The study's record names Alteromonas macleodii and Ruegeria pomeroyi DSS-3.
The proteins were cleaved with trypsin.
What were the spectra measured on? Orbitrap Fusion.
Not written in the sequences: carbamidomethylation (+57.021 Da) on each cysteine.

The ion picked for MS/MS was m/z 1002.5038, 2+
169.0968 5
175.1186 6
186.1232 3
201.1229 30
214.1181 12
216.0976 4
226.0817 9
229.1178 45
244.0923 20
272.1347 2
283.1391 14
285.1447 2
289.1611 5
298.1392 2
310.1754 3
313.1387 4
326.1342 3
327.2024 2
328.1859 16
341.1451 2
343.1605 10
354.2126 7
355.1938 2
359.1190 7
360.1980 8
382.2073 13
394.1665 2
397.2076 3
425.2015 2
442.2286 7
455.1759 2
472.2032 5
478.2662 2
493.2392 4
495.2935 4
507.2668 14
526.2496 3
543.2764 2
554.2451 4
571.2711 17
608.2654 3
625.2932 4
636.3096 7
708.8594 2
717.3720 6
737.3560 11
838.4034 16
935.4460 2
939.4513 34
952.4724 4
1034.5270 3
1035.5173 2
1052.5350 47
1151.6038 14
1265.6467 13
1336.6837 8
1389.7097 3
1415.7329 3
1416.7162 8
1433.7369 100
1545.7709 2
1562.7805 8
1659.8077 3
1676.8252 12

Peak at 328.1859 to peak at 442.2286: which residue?
A residue mass of 114.0429, that of asparagine (N), matches the observed gap of 114.0427.

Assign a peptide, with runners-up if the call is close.
DLVNEPANVLTTTEFANR
Certainty: almost certain, 99%

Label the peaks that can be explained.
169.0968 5 PA internal
175.1186 6 y_1
186.1232 3 VN-CO internal
201.1229 30 a_2
214.1181 12 VN internal
216.0976 4 NE-CO internal
226.0817 9 NE-H2O internal
229.1178 45 b_2
244.0923 20 NE internal
272.1347 2 y_2-NH3
283.1391 14 PAN internal
285.1447 2 ?
289.1611 5 y_2
298.1392 2 EPA internal
310.1754 3 b_3-H2O
313.1387 4 ?
326.1342 3 ?
327.2024 2 LVN internal
328.1859 16 b_3
341.1451 2 NEP internal
343.1605 10 VNE internal
354.2126 7 ?
355.1938 2 ?
359.1190 7 ?
360.1980 8 y_3
382.2073 13 PANV internal
394.1665 2 ?
397.2076 3 ?
425.2015 2 b_4-NH3
442.2286 7 b_4
455.1759 2 ?
472.2032 5 ?
478.2662 2 ?
493.2392 4 ?
495.2935 4 PANVL internal
507.2668 14 y_4
526.2496 3 ?
543.2764 2 a_5
554.2451 4 b_5-NH3
571.2711 17 b_5
608.2654 3 ?
625.2932 4 ?
636.3096 7 y_5
708.8594 2 y_13-NH3++
717.3720 6 y_13++
737.3560 11 y_6
838.4034 16 y_7
935.4460 2 b_9-NH3
939.4513 34 y_8
952.4724 4 b_9
1034.5270 3 y_9-H2O
1035.5173 2 y_9-NH3
1052.5350 47 y_9
1151.6038 14 y_10
1265.6467 13 y_11
1336.6837 8 y_12
1389.7097 3 ?
1415.7329 3 y_13-H2O
1416.7162 8 y_13-NH3
1433.7369 100 y_13
1545.7709 2 ?
1562.7805 8 y_14
1659.8077 3 y_15-NH3
1676.8252 12 y_15